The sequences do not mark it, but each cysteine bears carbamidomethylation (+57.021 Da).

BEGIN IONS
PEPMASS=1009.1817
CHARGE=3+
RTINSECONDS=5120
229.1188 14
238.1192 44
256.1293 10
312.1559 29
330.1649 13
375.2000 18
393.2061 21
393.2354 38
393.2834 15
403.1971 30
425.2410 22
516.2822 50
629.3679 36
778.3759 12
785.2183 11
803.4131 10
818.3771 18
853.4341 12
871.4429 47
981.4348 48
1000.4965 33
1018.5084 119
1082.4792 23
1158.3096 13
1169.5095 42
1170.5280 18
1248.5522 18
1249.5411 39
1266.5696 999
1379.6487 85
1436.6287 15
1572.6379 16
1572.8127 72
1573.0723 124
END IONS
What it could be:
- EVTLEADLFPGTFILIPSTYNSNQEAR, 0.90
Modified residues: none
Calculated mass: 3024.5080 Da
Precursor error: +5.0 ppm
Explained intensity: 83%
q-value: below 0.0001
Protein: Calpain catalytic domain-containing protein (A0A5K4F2L7)
Protein positions: 565-591
Protein's organism: Schistosoma mansoni
Residues whose order the peaks leave open: E1-V2, L4-L8, P10-F13, N21-Q24, E25-R27
Fragment ions:
y11	1266.5696
b9	1018.5084
y12	1379.6487
internal-PGTFI	516.2822
y8	981.4348
b8	871.4429
internal-PGT-H2O	238.1192
y10	1169.5095
y11-NH3	1249.5411
internal-PGTFIL	629.3679
b9-H2O	1000.4965
internal-FPGT	403.1971
b3-H2O	312.1559
y9	1082.4792
b4-H2O	425.2410
y7	818.3771
y11-H2O	1248.5522
y3	375.2000
b2	229.1188
b3	330.1649
b8-H2O	853.4341
y14²⁺	803.4131
internal-PGT	256.1293

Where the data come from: Sample organism: Schistosoma mansoni. Experimental condition: material: esophageal fragment; time: adult, 45 days after mouse infection. The proteins were cleaved with trypsin.